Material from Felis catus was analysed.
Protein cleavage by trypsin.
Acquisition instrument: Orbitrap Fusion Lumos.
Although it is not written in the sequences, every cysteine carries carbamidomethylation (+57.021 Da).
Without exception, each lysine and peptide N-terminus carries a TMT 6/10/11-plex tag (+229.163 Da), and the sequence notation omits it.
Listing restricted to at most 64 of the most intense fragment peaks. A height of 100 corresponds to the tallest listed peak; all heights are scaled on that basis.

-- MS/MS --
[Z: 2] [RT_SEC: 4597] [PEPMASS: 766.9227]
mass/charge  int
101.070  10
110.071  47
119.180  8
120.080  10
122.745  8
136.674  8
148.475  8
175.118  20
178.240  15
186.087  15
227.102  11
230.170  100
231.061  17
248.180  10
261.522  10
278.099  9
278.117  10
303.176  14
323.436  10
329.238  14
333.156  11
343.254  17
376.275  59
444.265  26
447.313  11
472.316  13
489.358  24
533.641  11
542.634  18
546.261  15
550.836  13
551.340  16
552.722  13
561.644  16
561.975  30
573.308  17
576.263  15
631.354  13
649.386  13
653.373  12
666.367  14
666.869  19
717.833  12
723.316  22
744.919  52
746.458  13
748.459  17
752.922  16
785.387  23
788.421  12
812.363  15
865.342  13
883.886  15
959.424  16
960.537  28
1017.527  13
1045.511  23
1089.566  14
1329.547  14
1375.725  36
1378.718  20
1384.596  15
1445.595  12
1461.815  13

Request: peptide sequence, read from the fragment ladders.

Since the precursor at m/z 766.9227 has charge 2+, its neutral mass is 1531.831 Da.

y ions in order from the C-terminus, measured from water plus a proton (19.018):
y1 376.275: +357.257 = K(+229.16)
y2 489.358: +113.083 = L/I
y3 649.386: +160.028 = C(+57.02)
y4 748.459: +99.073 = V
y6 960.537: +212.078 = a gap that fits D + P (order open)
Between the last y ion and the whole peptide (MH+): 572.30 = an open gap

b ladder (N-terminus first), start = proton (1.007):
b1 329.238: +328.231 = V with the terminal +229.16
b2 444.265: +115.027 = D
b3 573.308: +129.043 = E
b5 785.387: +212.079 = a gap that fits D + P (order open)

Combined: VDE<gap 212.079>VCLK. These steps give only the mass of each gap. L is written for L/I.

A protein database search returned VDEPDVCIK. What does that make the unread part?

Gap 212.079 -> PD (212.080)
Calculated mass 1531.832 Da; observed 1531.831 Da.

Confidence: near certain, 99%
Peak assignments: 376.28 [y(1)]; 489.36 [y(2)]; 649.39 [y(3)]; 748.46 [y(4)]; 960.54 [y(6)]; 329.24 [b(1)]; 444.27 [b(2)]; 573.31 [b(3)]; 785.39 [b(5)]; 230.17 [whole tag]
Another precursor seems to contribute: GCEVIQEIK/2 at m/z 767.44, with 576.26 [b(3)]; 746.46 [y(4)]; 788.42 [b(5)]; 1045.51 [b(7)]